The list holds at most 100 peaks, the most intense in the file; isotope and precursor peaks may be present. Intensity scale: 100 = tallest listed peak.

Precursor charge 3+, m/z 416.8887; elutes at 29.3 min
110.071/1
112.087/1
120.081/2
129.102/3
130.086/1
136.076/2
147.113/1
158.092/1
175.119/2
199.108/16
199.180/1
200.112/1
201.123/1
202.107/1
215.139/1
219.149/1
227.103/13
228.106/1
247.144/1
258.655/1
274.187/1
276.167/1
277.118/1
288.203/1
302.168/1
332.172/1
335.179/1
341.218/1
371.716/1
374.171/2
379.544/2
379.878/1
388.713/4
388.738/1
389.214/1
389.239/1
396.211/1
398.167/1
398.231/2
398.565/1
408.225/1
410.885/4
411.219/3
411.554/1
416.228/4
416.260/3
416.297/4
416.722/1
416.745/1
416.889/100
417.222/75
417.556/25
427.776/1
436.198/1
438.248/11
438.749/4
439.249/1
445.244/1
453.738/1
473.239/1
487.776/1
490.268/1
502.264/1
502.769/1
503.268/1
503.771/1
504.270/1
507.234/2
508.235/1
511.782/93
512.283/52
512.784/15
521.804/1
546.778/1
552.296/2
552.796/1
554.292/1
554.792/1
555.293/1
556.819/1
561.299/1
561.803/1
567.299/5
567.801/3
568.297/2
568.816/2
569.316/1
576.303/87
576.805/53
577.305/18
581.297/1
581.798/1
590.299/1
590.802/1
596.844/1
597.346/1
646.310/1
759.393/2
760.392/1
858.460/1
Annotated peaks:
175.119 y1
276.167 y2
436.198 y3
507.234 y4
332.172 y5^2
388.713 y6^2
438.248 y7^2
511.782 y8^2
576.303 y9^2
227.103 b2
374.171 b3
473.239 b4
371.716 b6^2
158.092 y1-17
646.310 y5-17
759.393 y6-17
858.460 y7-17
503.268 y8-17^2
567.299 y9-18^2
398.231 b7-18^2
199.108 a2
445.244 a4
410.885 p-18^3
416.889 p^3
219.149 internal FV-28
247.144 internal FV
277.118 internal EF
112.087 immonium R-17
120.081 immonium F
200.112 a2+i
228.106 b2+i
389.214 y6^2+i
411.219 p-18^3+i
411.554 p-18^3+2i
417.222 p^3+i
417.556 p^3+2i
438.749 y7^2+i
439.249 y7^2+2i
503.771 y8-17^2+i
504.270 y8-17^2+2i
508.235 y4+i
512.283 y8^2+i
512.784 y8^2+2i
567.801 y9-18^2+i
576.805 y9^2+i
577.305 y9^2+2i
760.392 y6-17+i
Proposed peptide: PEFVLRAC[+57.0215]TR
How sure: 99%
Precursor mass error: -0.2 ppm
Explained intensity: 92%
Cleavages seen: 9 of 9
Observed mass: 1247.644 Da
Order not fixed by the main ion series: none

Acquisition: Experimental condition: run type: standard. The experiment used HCD for fragmentation. Origin: chemical peptide synthesis.